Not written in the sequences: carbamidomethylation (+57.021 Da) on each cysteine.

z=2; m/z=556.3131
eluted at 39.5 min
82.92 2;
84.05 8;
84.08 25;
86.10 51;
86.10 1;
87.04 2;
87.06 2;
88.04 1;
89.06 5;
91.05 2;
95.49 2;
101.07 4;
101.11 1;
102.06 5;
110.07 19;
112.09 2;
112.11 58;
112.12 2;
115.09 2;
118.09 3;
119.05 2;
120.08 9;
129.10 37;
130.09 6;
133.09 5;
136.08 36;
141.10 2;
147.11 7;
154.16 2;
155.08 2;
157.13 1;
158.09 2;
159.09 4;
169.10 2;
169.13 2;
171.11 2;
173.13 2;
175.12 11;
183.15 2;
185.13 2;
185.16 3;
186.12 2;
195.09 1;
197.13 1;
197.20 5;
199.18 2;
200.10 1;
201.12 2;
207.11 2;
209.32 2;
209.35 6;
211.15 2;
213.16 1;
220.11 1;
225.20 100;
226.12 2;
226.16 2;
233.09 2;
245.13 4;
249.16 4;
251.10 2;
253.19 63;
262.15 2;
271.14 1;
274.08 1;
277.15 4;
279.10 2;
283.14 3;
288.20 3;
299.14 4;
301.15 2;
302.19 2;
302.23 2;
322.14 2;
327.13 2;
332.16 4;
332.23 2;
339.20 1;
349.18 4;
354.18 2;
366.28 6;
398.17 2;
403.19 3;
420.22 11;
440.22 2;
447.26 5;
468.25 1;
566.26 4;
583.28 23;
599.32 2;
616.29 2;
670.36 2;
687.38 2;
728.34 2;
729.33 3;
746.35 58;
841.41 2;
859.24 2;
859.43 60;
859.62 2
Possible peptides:
1. [Delta:H(2)C(2)]-LLIYYASSR - 0.85
Modifications: an acetaldehyde adduct on the N-terminus | Mass error: +3.9 ppm | Backbone bonds with an ion: 7 of 8 | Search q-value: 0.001
Fragment ions: 225.20 is a2, 253.19 is b2, 859.43 is y7, 746.35 is y6, 112.11 is a1, 86.10 is imm(L/I), 136.08 is imm(Y), 583.28 is y5, 420.22 is y4, 175.12 is y1, 366.28 is b3, 566.26 is y5-NH3, 299.14 is YY-CO internal, 332.16 is y3-NH3, 245.13 is y2-NH3, 249.16 is IY-CO internal, 349.18 is y3, 277.15 is IY internal, 729.33 is y6-NH3, 403.19 is y4-NH3, 283.14 is y5-H2O(2+), 398.17 is YYA internal, 440.22 is IYY internal, 262.15 is y2, 158.09 is y1-NH3, 112.09 is imm(R-NH3), 728.34 is y6-H2O, 327.13 is YY internal, 322.14 is YAS internal

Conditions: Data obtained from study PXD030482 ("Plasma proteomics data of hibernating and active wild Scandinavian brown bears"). Organism(s): Ursus arctos arctos. Sample details: material: blood plasma (EDTA); extract: 50K MWCO filter permeate. Proteins were subjected to digestion with trypsin. Instrument: Q Exactive HF (fragmentation by HCD).